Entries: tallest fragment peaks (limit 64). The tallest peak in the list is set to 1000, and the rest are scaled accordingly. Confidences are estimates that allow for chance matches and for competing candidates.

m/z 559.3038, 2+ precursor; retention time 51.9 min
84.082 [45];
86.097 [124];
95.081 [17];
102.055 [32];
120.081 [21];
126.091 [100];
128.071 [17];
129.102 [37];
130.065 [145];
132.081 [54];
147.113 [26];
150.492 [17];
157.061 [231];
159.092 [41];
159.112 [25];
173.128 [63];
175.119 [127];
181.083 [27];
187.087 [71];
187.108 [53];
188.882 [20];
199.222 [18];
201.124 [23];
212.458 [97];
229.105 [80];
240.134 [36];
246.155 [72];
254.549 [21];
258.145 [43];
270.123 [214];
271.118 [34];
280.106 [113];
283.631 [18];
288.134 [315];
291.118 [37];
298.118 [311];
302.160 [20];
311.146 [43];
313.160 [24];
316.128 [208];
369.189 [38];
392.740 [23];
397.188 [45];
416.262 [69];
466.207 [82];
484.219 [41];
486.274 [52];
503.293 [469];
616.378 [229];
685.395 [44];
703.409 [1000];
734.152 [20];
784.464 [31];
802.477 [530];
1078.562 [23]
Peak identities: 86.097 [immonium L/I]; 102.055 [a1]; 126.091 [immonium K(ac)-NH3]; 159.092 [immonium W]; 159.112 [int(VS-CO)]; 173.128 [int(SL-CO)]; 175.119 [y1]; 187.108 [int(VS)]; 201.124 [int(SL)]; 240.134 [int(SK(ac)-H2O)]; 246.155 [y2]; 258.145 [int(SK(ac))]; 288.134 [a2]; 298.118 [b2-H2O]; 316.128 [b2]; 392.740 [y7-H2O++]; 397.188 [b3-H2O]; 416.262 [y3]; 484.219 [b4-H2O]; 486.274 [int(WVSL)]; 503.293 [y4]; 616.378 [y5]; 685.395 [y6-H2O]; 703.409 [y6]; 784.464 [y7-H2O]; 802.477 [y7]
Best match: EWVSLSK(ac)AR
Confidence in the match: 99%
Runners-up: none in contention
Calculated monoisotopic mass: 1116.5928 Da
Mass error: +0.3 ppm
Share of listed intensity explained: 72%
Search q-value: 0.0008
Protein match: ATP synthase peripheral stalk subunit d, mitochondrial (ATP5PD, O75947)
Position in protein: 103-111
Taxon: Homo sapiens
Measured neutral mass: 1116.593 Da
Termini: one end was not made by the enzyme
Order not shown by the fragments: E1-W2

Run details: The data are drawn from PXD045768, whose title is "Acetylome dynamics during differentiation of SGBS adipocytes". The sample material stems from Homo sapiens. Experimental condition: strain: SGBS; material: differentiating adipocytes (cells); treatment: adipogenic differentiation; extract: acetyl-lysine immunoaffinity enriched peptides. The digesting enzyme was trypsin. The data come from Q Exactive HF.